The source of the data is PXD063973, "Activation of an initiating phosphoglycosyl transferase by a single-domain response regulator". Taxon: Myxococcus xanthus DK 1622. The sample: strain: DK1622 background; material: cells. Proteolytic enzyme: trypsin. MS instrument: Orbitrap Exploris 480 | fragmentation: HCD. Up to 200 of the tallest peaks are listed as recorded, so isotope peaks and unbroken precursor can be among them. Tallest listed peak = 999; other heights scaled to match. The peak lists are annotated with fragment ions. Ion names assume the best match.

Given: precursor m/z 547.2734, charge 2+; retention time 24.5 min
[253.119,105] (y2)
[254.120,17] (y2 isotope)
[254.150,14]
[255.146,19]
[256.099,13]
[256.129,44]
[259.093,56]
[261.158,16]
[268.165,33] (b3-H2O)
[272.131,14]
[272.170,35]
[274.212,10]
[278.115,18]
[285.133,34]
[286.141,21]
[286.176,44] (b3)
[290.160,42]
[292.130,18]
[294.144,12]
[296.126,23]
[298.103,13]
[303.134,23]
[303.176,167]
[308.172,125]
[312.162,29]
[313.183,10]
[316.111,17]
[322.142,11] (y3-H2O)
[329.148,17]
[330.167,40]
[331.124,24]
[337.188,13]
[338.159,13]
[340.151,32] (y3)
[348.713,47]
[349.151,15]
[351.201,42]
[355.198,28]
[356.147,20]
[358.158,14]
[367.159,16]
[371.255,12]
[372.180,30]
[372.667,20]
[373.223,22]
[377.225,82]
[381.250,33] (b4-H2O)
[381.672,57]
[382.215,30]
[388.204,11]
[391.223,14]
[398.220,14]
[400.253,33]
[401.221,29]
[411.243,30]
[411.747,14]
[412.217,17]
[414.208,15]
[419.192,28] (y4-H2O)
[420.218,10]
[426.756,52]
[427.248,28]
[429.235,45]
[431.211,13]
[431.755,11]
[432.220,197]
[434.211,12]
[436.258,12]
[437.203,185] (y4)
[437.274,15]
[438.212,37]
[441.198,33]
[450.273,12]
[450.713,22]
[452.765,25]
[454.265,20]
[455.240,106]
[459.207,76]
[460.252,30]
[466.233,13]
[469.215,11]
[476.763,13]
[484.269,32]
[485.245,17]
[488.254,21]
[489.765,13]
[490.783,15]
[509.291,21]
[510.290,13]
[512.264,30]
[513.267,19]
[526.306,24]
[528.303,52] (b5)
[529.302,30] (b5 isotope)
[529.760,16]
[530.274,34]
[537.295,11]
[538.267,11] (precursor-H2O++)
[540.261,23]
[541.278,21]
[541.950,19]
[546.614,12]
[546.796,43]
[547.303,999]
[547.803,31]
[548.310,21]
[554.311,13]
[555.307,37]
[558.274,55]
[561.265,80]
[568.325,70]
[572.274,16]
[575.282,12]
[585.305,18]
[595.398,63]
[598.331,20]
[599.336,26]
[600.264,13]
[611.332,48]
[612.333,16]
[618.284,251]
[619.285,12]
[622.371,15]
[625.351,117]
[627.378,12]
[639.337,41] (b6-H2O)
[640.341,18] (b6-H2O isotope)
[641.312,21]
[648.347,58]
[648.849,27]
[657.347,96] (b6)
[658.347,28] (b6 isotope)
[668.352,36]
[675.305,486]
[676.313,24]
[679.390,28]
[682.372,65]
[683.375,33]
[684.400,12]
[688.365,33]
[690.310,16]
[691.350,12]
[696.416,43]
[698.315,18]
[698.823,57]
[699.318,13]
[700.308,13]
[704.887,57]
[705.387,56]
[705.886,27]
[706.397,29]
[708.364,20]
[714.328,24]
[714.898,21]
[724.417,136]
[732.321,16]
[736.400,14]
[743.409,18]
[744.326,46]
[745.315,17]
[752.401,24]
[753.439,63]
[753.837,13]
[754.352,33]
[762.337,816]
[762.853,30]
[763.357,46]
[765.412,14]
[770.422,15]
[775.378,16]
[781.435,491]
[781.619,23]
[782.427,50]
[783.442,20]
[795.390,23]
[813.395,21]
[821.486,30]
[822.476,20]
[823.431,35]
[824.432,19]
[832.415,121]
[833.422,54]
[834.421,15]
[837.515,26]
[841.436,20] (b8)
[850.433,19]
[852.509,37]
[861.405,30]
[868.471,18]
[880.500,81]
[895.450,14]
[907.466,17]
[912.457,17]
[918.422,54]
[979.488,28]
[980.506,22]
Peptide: VVSLEEPSAY (90%)
Mods: none
Molecular formula: C49H76N10O18
Calculated monoisotopic mass: 1092.5339 Da
Error: -1.5 ppm
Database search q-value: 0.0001
Protein match: Immunity MXAN-0049 protein domain-containing protein (MXAN_2099, Q1DAJ6)
Residues: 145-154
Species: Myxococcus xanthus
Order taken from the database: V1-S3, L4-E5, A9-Y10
Probable second peptide in the scan: GIHFLGVGVSGGEEGAR, charge 3, m/z 547.95; its peaks: y3 303.176, b3 308.172, y4 432.220, b4 455.240, y5 561.265, b5 568.325, y6 618.284, y7 675.305, b7 724.417, y8 762.337, b8 781.435, y9 861.405, b9 880.500, y10 918.422